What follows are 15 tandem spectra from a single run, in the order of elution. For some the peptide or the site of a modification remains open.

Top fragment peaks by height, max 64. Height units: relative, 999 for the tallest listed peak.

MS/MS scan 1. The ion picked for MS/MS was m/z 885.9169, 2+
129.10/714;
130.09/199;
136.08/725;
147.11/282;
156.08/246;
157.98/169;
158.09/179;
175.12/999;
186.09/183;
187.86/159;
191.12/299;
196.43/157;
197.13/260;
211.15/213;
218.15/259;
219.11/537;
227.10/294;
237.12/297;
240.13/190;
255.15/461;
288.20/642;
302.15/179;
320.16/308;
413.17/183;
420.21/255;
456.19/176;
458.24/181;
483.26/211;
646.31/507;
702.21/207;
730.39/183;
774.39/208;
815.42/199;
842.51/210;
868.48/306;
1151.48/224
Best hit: FATYNDDVAKPEDASK
Confidence: very likely
Other possibilities: none
Calculated mass: 1769.8108 Da
Protein match: Uncharacterized protein (CHLRE_08g367550v5, A0A2K3DGZ5)
Specificity: one end was not made by the enzyme
Order not fixed by the main ion series: F1-A2, Y4-A9, P11-E12, D13-S15
Ion assignments: y1-H2O 129.10, y1-NH3 130.09, imm Y 136.08, y1 147.11, a2 191.12, b2 219.11, b3-H2O 302.15, b3 320.16, internal PEDA 413.17, y4 420.21, y6 646.31, y7 774.39

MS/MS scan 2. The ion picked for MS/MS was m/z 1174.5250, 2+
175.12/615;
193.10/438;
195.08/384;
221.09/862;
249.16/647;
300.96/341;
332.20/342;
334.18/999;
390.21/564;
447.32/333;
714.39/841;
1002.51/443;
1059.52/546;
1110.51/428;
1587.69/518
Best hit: GYIYLSGPEEDTEDM(ox)QLSQR picked at isotope +1
Confidence: toss-up
Other possibilities: none
Ion assignments: y1 175.12, a2 193.10, b2 221.09, b3 334.18, y3 390.21, y6-CH4SO 714.39

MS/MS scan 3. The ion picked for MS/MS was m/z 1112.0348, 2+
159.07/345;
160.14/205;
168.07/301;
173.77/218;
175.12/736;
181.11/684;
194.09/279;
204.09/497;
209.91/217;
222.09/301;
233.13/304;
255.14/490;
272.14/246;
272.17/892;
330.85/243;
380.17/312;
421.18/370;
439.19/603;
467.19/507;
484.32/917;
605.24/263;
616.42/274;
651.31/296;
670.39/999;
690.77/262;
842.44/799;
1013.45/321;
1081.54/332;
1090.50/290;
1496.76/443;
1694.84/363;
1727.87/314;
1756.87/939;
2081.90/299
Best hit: EEAHPYC(cam)TTIVHDADLVPR
Confidence: very likely
Other possibilities: none
Calculated mass: 2222.0426 Da
Protein match: Fungal lipase-type domain-containing protein (CHLRE_09g390615v5, A0A2K3DE56)
Specificity: one end was not made by the enzyme
Order not fixed by the main ion series: E1-H4, P5-Y6, C7-D13, A14-D15, L16-V17
Ion assignments: y1 175.12, y2-NH3 255.14, y2 272.17, a4 439.19, b4 467.19, y4 484.32, y6 670.39, y13 1496.76, y15 1756.87

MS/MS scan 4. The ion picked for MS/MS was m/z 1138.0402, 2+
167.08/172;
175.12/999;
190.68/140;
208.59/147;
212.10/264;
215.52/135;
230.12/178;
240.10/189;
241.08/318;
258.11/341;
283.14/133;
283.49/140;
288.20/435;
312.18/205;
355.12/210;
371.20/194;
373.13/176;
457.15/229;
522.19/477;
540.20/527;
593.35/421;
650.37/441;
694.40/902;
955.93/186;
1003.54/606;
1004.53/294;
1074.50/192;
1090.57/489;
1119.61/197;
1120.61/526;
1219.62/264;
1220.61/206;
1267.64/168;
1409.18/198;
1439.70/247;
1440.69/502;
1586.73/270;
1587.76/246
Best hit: QEDTTLFGYESPPDTPALHR picked at isotope +1
Confidence: near certain
Other possibilities: none
Calculated mass: 2273.0600 Da
Protein match: Calponin-homology (CH) domain-containing protein (CHLRE_10g418150v5, A0A2K3D8Z6)
Order not fixed by the main ion series: Q1-E2, T4-F7, G8-Y9, P12-D14, P16-L18
Ion assignments: y1 175.12, a2 230.12, b2-H2O 240.10, b2-NH3 241.08, b2 258.11, y2 312.18, b3-H2O 355.12, b3 373.13, b4-NH3 457.15, y5 593.35, y6 694.40, y9 1003.54, y10 1090.57, y11 1219.62, y13 1439.70, y13 isotope 1440.69

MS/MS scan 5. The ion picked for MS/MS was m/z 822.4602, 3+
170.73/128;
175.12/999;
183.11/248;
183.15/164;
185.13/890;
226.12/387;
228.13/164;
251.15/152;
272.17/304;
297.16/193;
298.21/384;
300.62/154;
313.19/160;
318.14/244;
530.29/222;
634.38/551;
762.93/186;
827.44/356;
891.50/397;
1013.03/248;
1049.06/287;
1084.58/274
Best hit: ALLAAGADKEAADADRLTPLALAAR picked at isotope +1
Confidence: very likely
Other possibilities: none
Calculated mass: 2463.3445 Da
Protein match: Uncharacterized protein (CHLRE_11g482001v5, A0A2K3D8S7)
Order not fixed by the main ion series: A1-L2, G6-D8, A11-D13, A14-A24
Ion assignments: y1 175.12, b2 185.13, b3 298.21, internal LAAG 313.19, y12^2 634.38, y15^2 762.93, y16^2 827.44, y17^2 891.50, y20^2 1013.03

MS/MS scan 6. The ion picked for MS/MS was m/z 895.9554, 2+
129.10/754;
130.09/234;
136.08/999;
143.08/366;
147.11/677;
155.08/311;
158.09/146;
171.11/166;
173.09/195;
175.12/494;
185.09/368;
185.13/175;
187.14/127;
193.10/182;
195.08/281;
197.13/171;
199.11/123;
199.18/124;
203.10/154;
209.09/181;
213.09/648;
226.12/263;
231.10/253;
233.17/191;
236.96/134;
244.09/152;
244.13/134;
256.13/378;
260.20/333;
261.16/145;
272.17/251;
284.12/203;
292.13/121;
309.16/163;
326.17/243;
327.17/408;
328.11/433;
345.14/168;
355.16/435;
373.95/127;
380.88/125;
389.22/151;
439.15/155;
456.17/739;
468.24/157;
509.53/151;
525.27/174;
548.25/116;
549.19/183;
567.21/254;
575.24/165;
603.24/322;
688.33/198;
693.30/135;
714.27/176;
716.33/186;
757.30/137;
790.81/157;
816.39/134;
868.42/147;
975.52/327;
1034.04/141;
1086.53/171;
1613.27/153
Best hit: AATE(-h2o)LGYQPDDQFLLK
Confidence: likely
Other possibilities: AAT(-h2o)ELGYQPDDQFLLK [long shot]
Localization is not certain.
Ion assignments for the leading candidate: y1-H2O 129.10, y1-NH3 130.09, imm Y 136.08, b2 143.08, y1 147.11, b3-H2O 226.12, b3 244.13, y2 260.20, internal ATE(-h2o) 284.12, internal TE(-h2o)L 326.17, a4 327.17, internal PDD 328.11, b4 355.16, internal QFL 389.22, b6 525.27, b7 688.33, internal PDDQFL 716.33, b8 816.39, y8 975.52

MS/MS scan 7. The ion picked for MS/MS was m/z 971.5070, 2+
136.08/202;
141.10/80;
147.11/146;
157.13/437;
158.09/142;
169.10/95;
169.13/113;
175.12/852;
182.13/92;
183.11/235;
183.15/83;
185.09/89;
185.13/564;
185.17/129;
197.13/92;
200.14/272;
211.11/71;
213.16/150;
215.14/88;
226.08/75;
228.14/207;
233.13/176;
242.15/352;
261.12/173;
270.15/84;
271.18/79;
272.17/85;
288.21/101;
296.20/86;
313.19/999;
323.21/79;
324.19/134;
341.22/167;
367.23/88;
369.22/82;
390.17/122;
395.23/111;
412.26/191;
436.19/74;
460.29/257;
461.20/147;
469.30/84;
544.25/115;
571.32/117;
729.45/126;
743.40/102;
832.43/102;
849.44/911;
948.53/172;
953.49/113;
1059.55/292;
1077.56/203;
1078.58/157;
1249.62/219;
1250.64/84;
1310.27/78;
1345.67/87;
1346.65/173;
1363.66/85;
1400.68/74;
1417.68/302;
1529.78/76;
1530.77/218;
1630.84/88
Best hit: ALQVLAN(-nh3)GDEVPYEATLR
Confidence: likely
Other possibilities: none
Ion assignments: imm Y 136.08, a2 157.13, y1-NH3 158.09, internal VP-CO 169.13, y1 175.12, b2 185.13, internal VL-CO 185.17, internal VP 197.13, internal QV-CO 200.14, internal VL 213.16, internal TL 215.14, internal AN(-nh3)G 226.08, internal QV 228.14, internal PY-CO 233.13, internal LQ 242.15, internal PY 261.12, y2-NH3 271.18, y2 288.21, b3 313.19, internal LQV 341.22, internal PYE 390.17, b4-NH3 395.23, b4 412.26, y4 460.29, y5-H2O 571.32, y7-NH3 832.43, y7 849.44, y8 948.53, y9-H2O 1059.55, y9 1077.56, y11 1249.62, y12 1346.65, y13 1417.68, y14 1530.77

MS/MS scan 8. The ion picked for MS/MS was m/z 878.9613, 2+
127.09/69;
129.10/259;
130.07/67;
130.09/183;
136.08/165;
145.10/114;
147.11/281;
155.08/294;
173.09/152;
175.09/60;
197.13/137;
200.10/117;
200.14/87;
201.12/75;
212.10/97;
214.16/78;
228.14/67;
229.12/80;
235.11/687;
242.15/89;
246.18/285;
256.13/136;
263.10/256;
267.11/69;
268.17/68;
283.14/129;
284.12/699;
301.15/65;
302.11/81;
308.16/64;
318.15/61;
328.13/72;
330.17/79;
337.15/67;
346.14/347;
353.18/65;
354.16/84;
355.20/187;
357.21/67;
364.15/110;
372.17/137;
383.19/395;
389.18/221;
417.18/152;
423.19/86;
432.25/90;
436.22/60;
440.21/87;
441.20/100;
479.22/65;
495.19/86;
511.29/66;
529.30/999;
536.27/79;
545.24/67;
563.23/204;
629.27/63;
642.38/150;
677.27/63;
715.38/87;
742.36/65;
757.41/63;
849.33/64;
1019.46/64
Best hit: DFTAQIQT(-h2o)LDIPGEVK
Confidence: toss-up
Other possibilities: DFT(-h2o)AQIQTLDIPGEVK [toss-up]
Localization is not certain.
Ion assignments for the leading candidate: y1-H2O 129.10, y1-NH3 130.09, y1 147.11, a2 235.11, y2 246.18, b2 263.10, internal IPG 268.17, internal TAQ-H2O 283.14, internal PGE 284.12, internal TAQ 301.15, b3-H2O 346.14, y3-H2O 357.21, b3 364.15, internal DIPG 383.19, b4-H2O 417.18, y4 432.25, internal QT(-h2o)LD 440.21, y5-H2O 511.29, y5 529.30, b5-H2O 545.24, y6 642.38, y7 757.41

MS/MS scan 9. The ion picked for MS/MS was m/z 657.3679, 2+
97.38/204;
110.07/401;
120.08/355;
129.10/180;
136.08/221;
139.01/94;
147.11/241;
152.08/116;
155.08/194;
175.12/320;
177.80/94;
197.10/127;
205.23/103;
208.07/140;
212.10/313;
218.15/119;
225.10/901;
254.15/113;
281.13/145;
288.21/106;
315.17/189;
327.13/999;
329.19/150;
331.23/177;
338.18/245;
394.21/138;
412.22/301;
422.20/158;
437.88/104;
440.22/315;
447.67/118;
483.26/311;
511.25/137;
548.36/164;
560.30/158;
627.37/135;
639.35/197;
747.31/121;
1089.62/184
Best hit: SHIEIADFLLR
Confidence: near certain
Other possibilities: none
Calculated mass: 1312.7139 Da
Protein match: Uncharacterized protein (CHLRE_02g105300v5, A8I471)
Order not fixed by the main ion series: S1-H2, E4-D7, F8-L9
Ion assignments: imm H 110.07, imm F 120.08, y1 175.12, a2 197.10, b2 225.10, y2 288.21, b3 338.18, y4 548.36

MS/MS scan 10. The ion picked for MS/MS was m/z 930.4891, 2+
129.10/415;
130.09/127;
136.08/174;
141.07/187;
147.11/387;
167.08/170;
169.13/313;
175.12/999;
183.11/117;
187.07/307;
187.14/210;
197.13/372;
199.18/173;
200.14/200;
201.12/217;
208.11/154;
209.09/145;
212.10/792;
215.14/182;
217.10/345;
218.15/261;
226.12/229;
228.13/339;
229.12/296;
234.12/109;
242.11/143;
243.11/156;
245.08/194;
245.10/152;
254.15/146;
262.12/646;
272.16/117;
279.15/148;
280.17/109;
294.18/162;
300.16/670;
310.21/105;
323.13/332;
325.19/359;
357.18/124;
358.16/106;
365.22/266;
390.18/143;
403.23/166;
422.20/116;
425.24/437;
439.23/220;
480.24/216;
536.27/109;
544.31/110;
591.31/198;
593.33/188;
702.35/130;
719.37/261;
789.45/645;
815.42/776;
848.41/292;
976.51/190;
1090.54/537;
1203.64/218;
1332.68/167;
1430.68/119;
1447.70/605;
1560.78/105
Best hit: FNQPNLNLEPVLDFAK picked at isotope +1
Confidence: toss-up
Other possibilities: FNQPN(deam)LNLEPVLDFAK [long shot]; FNQPNLN(deam)LEPVLDFAK [long shot]
Deamidation and a 13C precursor both add about 1 Da.
Ion assignments for the leading candidate: y1-H2O 129.10, y1-NH3 130.09, y1 147.11, y2-H2O 200.14, y2-NH3 201.12, y2 218.15, a2 234.12, b2-NH3 245.10, b2 262.12, y3 365.22, b3 390.18, y4 480.24, y5 593.33, y7 789.45

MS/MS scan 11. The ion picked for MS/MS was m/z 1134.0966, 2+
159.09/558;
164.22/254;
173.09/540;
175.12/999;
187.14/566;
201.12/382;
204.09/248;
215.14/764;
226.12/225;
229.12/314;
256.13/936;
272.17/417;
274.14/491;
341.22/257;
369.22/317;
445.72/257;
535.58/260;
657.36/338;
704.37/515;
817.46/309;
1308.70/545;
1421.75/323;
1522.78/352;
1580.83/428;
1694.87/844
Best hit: TATLWN(deam)GTISIYQLGSNTLGR
Confidence: very likely
Other possibilities: none
Calculated mass: 2266.1594 Da
Order not fixed by the main ion series: T1-A2, L4-W5, N6-I9, S10-Q13, G15-G20
Ion assignments: imm W 159.09, b2 173.09, y1 175.12, internal TL-CO 187.14, internal IS 201.12, internal TL 215.14, b3-H2O 256.13, b3 274.14, b4-H2O 369.22, y7 704.37, y8 817.46, y12 1308.70, y16 1694.87

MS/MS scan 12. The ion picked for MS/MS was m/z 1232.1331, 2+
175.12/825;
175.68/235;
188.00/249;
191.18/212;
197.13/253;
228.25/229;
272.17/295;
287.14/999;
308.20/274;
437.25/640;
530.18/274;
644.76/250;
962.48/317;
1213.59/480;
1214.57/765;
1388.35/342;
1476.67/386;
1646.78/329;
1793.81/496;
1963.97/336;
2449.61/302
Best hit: TGQIVGLFGIFDGHGGPN(deam)AADYVR picked at isotope +1
Confidence: likely
Other possibilities: TGQIVGLFGIFDGHGGPNAADYVR picked at isotope +2 [long shot]
Deamidation and a 13C precursor both add about 1 Da.
Protein match: protein-serine/threonine phosphatase (CHLRE_12g529150v5, A0A2K3D4N8)
Ion assignments for the leading candidate: y1 175.12, b3 287.14, y3 437.25, y12 1214.57, y14 1476.67, y16 1646.78, y17 1793.81, y19 1963.97

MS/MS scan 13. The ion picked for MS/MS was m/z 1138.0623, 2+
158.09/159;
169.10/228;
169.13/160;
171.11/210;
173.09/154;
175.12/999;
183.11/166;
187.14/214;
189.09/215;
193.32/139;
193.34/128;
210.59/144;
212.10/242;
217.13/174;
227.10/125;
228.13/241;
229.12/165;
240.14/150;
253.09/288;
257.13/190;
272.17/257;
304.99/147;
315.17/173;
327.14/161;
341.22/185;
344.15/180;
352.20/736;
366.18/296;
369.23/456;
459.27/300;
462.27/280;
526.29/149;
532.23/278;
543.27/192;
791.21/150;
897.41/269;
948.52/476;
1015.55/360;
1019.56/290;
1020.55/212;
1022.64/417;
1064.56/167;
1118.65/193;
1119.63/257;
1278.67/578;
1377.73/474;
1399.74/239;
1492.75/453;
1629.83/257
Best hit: TSLDDLHDVC(cam)VAPFLESLSR picked at isotope +1
Confidence: near certain
Other possibilities: none
Calculated mass: 2273.0998 Da
Protein match: EF-hand domain-containing protein (CHLRE_01g051050v5, A8HNF2)
Order not fixed by the main ion series: T1-S2, L3-D5, P13-E16, S17-S19
Ion assignments: y1-NH3 158.09, y1 175.12, b2 189.09, internal LDD 344.15, internal DLH 366.18, y4 462.27, b5 532.23, b8 897.41, y8 948.52, y9 1019.56, y10 1118.65, y11 1278.67, y12 1377.73, y13 1492.75, y14 1629.83

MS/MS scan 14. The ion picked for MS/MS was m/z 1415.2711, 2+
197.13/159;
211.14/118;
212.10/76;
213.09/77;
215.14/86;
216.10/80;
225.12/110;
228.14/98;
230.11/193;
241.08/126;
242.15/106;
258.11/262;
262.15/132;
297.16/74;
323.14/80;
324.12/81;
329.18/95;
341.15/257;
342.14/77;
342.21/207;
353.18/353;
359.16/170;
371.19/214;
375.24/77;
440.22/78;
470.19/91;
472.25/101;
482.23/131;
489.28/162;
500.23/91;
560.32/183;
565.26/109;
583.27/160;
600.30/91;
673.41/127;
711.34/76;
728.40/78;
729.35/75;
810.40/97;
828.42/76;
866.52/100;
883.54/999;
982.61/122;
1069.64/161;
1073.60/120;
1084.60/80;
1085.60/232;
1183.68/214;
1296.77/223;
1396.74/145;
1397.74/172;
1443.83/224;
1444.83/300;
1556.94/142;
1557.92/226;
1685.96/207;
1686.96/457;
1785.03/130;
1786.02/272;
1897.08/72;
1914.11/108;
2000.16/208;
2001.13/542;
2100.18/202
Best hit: ELQETQVSQ(deam)VELFLNSVPILANLSR picked at isotope +1
Confidence: likely
Other possibilities: ELQETQVSQVELFLNSVPILANLSR picked at isotope +2 [long shot]
Deamidation and a 13C precursor both add about 1 Da.
Ion assignments for the leading candidate: internal VP 197.13, internal PI 211.14, internal TQ-H2O 212.10, a2 215.14, b2-H2O 225.12, internal QV 228.14, internal TQ 230.11, internal LQ 242.15, internal QE 258.11, y2 262.15, internal TQV 329.18, internal QET-H2O 341.15, internal VEL 342.21, b3-H2O 353.18, internal QET 359.16, b3 371.19, y3 375.24, y4-NH3 472.25, b4-H2O 482.23, y4 489.28, b4 500.23, y5 560.32, b5-H2O 583.27, y6 673.41, b6-H2O 711.34, b6 729.35, b7-H2O 810.40, b7 828.42, y8-NH3 866.52, y8 883.54, y9 982.61, y10 1069.64, y11 1183.68, y12 1296.77, y13 1443.83, y13 isotope 1444.83, y14 1556.94, y15 1685.96, y15 isotope 1686.96, y16 1785.03, y16 isotope 1786.02, y17 1914.11, y18 2001.13, y19 2100.18

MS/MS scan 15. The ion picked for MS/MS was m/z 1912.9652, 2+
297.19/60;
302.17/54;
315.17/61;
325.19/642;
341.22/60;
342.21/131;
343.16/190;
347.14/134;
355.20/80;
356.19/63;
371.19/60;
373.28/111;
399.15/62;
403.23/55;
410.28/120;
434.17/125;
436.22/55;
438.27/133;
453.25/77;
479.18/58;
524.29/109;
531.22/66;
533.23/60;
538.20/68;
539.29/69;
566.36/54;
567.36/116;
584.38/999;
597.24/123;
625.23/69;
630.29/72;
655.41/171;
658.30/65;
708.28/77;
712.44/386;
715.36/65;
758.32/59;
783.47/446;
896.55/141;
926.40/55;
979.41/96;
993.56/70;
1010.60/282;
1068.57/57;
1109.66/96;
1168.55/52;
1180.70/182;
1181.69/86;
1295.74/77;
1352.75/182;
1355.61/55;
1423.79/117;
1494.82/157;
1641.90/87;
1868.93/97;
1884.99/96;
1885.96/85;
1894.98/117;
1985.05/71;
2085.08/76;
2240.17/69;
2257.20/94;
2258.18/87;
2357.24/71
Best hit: TISSC(cam)VYDAETQLVTATVDQFAAGDAVNIAGAPNLLK picked at isotope +1
Confidence: toss-up
Other possibilities: TISSC(cam)VYDAETQLVTATVDQ(deam)FAAGDAVNIAGAPNLLK [toss-up]
Deamidation and a 13C precursor both add about 1 Da.
Ion assignments for the leading candidate: b3 302.17, internal PNL 325.19, internal QLV 341.22, internal VDQ 343.16, internal SC(cam)V 347.14, b4-H2O 371.19, y3 373.28, internal SSC(cam)V 434.17, internal PNLL 438.27, internal YDAE 479.18, b5-H2O 531.22, y5-NH3 567.36, y5 584.38, b6-H2O 630.29, y6 655.41, y7 712.44, y8 783.47, y9 896.55, b8 926.40, b9-H2O 979.41, y10-NH3 993.56, y10 1010.60, y11 1109.66, y12 1180.70, y13 1295.74, y14 1352.75, y15 1423.79, y16 1494.82, y17 1641.90, y19 1884.99, y21 2085.08, y23-NH3 2240.17, y23 2257.20

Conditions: The sample is from Chlamydomonas reinhardtii. The study characterises the ciliary glycocalyx of Chlamydomonas reinhardtii, whose main component is the mucin-like glycoprotein FMG1B, using cryo-EM, cryo-ET and proteomics, and compares wild type with fmg1b and fmg1a-fmg1b mutants. The runs deposited here are in-source CID LC-MS/MS analyses of isolated cilia from the wild-type strain, used to identify N-glycosites of FMG1B. Sample details: strain: M32; genotype: wild type; material: isolated cilia. Enzymatic digestion was performed using trypsin. Tandem mass spectra were obtained on Q Exactive HF by means of HCD fragmentation.